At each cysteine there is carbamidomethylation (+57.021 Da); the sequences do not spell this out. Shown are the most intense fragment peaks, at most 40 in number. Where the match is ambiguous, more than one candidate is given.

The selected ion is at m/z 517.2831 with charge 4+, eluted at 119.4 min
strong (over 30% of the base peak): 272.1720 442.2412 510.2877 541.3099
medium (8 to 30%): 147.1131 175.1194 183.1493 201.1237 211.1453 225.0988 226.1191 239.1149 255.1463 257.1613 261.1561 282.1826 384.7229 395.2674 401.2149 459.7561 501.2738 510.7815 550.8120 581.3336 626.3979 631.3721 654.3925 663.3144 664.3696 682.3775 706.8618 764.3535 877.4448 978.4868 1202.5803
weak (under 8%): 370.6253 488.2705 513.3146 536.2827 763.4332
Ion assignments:
* 175.12 = y1
* 183.15 = int. LP-CO
* 201.12 = int. LS
* 211.15 = int. LP
* 225.10 = int. SH
* 239.11 = int. HT
* 255.15 = y2-NH3
* 272.17 = y2
* 401.21 = y3
* 442.24 = b4
* 513.31 = a5
* 536.28 = int. PLSHT
* 541.31 = b5
* 626.40 = a6
* 654.39 = b6
* 663.31 = y5
* 706.86 = y12(2+)
* 764.35 = y6
* 877.44 = y7
* 978.49 = y8
* 1202.58 = y10
ID: LRGDVLPLSHTITFDEPR
ID confidence: near certain, 99%
Mods: none
Cleavages seen: 11 of 17
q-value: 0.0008
Protein match: Large ribosomal subunit protein eL13 (rpl-13, P91128)
Location: 150-167
Species: Caenorhabditis elegans
Observed mass: 2065.103 Da
Order not shown by the fragments: L1-D4, P7-L8, S9-H10, F14-D15

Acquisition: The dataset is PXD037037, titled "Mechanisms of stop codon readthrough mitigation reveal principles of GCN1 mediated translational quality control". The study covers Caenorhabditis elegans and Homo sapiens. The protein sample was treated with trypsin for digestion. How were the spectra acquired? On Q Exactive HF, using HCD.